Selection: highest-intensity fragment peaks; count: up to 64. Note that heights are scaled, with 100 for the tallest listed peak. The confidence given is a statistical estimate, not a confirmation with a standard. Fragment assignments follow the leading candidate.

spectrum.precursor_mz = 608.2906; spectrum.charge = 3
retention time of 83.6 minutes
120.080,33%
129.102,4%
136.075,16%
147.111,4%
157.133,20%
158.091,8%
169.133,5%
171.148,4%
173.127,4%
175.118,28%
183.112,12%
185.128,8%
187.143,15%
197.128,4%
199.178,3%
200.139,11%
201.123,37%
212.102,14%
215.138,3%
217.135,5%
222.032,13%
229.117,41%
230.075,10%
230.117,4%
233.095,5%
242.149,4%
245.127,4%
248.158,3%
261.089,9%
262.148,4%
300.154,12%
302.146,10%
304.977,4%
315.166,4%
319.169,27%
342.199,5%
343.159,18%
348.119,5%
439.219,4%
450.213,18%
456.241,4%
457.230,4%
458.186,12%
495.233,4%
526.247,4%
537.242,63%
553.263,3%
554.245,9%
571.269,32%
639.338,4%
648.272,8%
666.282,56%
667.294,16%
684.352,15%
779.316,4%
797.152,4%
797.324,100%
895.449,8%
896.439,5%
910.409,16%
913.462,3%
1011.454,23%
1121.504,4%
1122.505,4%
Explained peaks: 175.118 y1 +R, 262.148 y2 +S, 319.169 y3 +G, 450.213 y4 +M, 537.242 y5 +S, 666.282 y6 +E, 797.324 y7 +M, 910.409 y8 +I, 1011.454 y9 +T, 229.117 b2 +ID, 342.199 b3 +L, 457.230 b4 +D, 571.269 b5 +N, 684.352 b6 +I, 913.462 b8 +QT, 158.091 y1-NH3, 245.127 y2-NH3, 302.146 y3-NH3, 648.272 y6-H2O, 779.316 y7-H2O, 1121.504 y10-H2O, 439.219 b4-H2O, 553.263 b5-H2O, 554.245 b5-NH3, 895.449 b8-H2O, 896.439 b8-NH3, 201.123 a2, 187.143 int(TI-CO), 197.128 int(TI-H2O), 215.138 int(TI), 230.075 int(DN), 233.095 int(ME-CO), 242.149 int(IQ), 261.089 int(ME), 343.159 int(LDN), 348.119 int(MES), 456.241 int(LDNI), 458.186 int(DLDN), 1122.505 y10-H2O 13C
Peptide matches:
* IDLDNIQTIMESMGSR, 0.99
Chemical formula: C74H127N21O28S2
Monoisotopic mass: 1821.8601 Da
Precursor mass error: -5.5 ppm
Intensity explained: 75%

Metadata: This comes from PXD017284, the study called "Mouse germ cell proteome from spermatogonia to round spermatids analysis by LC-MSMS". Organism of origin: Mus musculus. Conditions of this sample: material: male germ cells; fraction: fraction 3. Digestion was done with trypsin. Instrument = Q Exactive HF; fragmentation = HCD.